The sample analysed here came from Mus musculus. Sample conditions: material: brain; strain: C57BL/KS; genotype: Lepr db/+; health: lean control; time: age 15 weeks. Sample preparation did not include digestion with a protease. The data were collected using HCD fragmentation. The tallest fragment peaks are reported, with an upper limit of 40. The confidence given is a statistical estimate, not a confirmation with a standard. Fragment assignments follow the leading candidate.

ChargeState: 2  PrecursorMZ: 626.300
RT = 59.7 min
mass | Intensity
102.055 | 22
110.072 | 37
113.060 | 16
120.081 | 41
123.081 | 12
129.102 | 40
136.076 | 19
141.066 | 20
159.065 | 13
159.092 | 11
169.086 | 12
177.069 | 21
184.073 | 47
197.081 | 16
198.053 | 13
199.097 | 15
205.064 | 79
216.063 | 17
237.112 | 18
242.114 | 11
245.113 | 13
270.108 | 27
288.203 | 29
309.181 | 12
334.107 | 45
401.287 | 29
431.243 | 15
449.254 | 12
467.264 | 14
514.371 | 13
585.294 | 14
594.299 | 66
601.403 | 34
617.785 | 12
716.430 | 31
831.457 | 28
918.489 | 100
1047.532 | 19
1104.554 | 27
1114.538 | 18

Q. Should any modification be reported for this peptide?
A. Yes, it bears oxidation on M1.

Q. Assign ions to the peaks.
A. 288.203 y2; 401.287 y3; 514.371 y4; 601.403 y5; 716.430 y6; 831.457 y7; 918.489 y8; 1047.532 y9; 1104.554 y10; 205.064 b2; 334.107 b3; 141.066 b2-CH4SO; 270.108 b3-CH4SO; 177.069 a2; 594.299 parent-CH4SO^2; 617.785 parent-NH3^2; 102.055 imm E

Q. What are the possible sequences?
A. M[+15.9949]GESDDSILRL 99%

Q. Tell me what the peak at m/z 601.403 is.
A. mz=601.403; ion=y5; description=the last 5 residues (SILRL), charge 1+

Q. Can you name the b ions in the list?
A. b2 and b3.

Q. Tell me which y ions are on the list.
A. y2, y3, y4, y5, y6, y7, y8, y9 and y10.